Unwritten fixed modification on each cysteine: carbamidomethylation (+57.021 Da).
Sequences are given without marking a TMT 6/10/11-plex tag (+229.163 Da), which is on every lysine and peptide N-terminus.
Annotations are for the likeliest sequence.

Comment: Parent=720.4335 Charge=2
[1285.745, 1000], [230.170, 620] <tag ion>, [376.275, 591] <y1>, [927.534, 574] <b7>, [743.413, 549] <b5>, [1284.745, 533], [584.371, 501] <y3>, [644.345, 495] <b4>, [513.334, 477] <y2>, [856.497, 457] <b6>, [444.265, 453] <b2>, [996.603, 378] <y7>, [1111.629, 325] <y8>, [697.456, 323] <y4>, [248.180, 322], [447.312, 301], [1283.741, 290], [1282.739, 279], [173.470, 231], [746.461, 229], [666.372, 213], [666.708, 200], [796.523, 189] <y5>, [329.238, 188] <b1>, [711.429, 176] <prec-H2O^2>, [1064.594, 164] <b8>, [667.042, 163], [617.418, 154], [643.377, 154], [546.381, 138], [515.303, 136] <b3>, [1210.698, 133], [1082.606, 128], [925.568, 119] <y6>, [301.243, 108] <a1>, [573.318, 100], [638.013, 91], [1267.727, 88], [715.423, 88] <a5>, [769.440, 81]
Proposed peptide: VDAEVIAHK
How sure: 0.99
Modified residues: only the fixed ones | Calculated monoisotopic mass: 1438.8550 Da | Mass error: -1.7 ppm | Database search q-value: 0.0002 | Residues the ladder does not order: none

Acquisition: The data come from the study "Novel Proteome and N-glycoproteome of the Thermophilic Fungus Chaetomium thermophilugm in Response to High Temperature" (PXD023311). The biological source of the sample is Thermochaetoides thermophila. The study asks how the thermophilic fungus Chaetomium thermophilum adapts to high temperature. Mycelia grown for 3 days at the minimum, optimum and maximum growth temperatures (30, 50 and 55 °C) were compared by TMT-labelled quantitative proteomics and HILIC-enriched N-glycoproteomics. Sample conditions: strain: CGMCC 3.17990; material: mycelium; medium: CCM medium; time: 3 days growth; temperature: 30, 50 and 55 °C mixed in one TMT set; fraction: 15. Digestion was done with trypsin. Acquisition details: instrument Q Exactive Plus, fragmentation HCD.